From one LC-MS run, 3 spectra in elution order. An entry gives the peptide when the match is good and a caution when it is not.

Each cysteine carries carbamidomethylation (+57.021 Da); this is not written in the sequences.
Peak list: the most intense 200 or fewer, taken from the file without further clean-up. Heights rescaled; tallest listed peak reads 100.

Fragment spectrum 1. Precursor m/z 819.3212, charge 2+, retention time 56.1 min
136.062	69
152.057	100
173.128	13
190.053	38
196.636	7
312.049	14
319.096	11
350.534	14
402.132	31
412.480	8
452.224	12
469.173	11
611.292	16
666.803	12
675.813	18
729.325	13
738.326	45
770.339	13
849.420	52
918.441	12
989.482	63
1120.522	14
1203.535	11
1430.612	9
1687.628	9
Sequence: [Acetyl]-M[Oxidation]ETMAS[Phospho]PGKDNYR [0.99]
Theoretical neutral mass: 1636.6263 Da
Intensity explained: 46%
Organism: Homo sapiens
Neutral mass: 1636.628 Da
Peak annotations:
452.22,y3
849.42,y7
190.05,b1
319.10,b2
918.44,y8-H3PO4
989.48,y9-H3PO4
1120.52,y10-H3PO4
611.29,y11-H3PO4 2+
675.81,y12-H3PO4 2+
402.13,b3-H2O
770.34,precursor-H3PO4 2+

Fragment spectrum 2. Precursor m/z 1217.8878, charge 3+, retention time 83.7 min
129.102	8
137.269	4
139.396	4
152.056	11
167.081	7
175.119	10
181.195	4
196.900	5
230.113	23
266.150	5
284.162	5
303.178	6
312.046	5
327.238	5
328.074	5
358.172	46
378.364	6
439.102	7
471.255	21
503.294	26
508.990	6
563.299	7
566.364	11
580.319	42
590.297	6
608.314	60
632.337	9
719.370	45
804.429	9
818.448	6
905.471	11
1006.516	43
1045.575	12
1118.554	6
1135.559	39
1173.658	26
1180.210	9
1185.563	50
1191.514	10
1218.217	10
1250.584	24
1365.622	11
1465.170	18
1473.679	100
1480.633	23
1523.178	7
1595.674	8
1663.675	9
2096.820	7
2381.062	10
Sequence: TQQLHPVLQKPS[Phospho]VFGNDSDDDDETSVSESLQR [0.65]; TQQLHPVLQKPSVFGNDS[Phospho]DDDDETSVSESLQR [0.30]
Localization is not certain.
Organism: Homo sapiens
Neutral mass: 3650.642 Da
Peak annotations for the leading candidate:
175.12,y1
303.18,y2
503.29,y4
632.34,y5
719.37,y6
818.45,y7
905.47,y8
1006.52,y9
1135.56,y10
1250.58,y11
1365.62,y12
1480.63,y13
1595.67,y14
230.11,b2
358.17,b3
471.26,b4
608.31,b5
804.43,b7
1045.58,b9
1173.66,b10
1473.68,y27-H3PO4 2+
590.30,b5-H2O
580.32,a5
566.36,internal PVLQK

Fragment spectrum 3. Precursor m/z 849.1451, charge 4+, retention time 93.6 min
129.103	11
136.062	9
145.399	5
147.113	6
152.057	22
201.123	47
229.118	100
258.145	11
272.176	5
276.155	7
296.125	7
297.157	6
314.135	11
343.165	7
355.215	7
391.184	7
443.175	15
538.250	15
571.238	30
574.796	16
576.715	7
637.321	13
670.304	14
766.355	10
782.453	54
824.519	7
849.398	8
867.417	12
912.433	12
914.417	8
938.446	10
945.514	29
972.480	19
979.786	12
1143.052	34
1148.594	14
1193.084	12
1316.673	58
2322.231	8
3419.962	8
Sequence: VELPSEEQVS[Phospho]GSQGPSEEKPAPLATEVFDEK [0.45]; VELPSEEQVSGS[Phospho]QGPSEEKPAPLATEVFDEK [0.40]
Localization is not certain.
Organism: Homo sapiens
Neutral mass: 3392.551 Da
Peak annotations for the leading candidate:
147.11,y1
276.16,y2
391.18,y3
538.25,y4
637.32,y5
766.36,y6
867.42,y7
938.45,y8
1148.59,y10
574.80,y10 2+
1316.67,y12
972.48,y18 2+
229.12,b2
912.43,b8
129.10,y1-H2O
258.15,y2-H2O
1143.05,y22-H3PO4 2+
201.12,a2
296.13,internal PSE-H2O
314.14,internal PSE
443.18,internal PSEE
571.24,internal PSEEQ
670.30,internal PSEEQV

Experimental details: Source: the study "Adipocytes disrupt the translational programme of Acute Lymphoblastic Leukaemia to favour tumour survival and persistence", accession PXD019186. The sample originates from Homo sapiens. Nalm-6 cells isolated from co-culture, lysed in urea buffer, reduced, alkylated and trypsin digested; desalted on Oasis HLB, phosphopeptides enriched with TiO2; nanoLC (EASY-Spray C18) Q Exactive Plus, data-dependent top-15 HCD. Experimental condition: strain: Nalm-6; material: leukaemia cells isolated from co-culture; health: acute lymphoblastic leukaemia; medium: RPMI 1640 with 10% FBS; extract: phosphopeptides (TiO2 enrichment). Digestion protease: trypsin.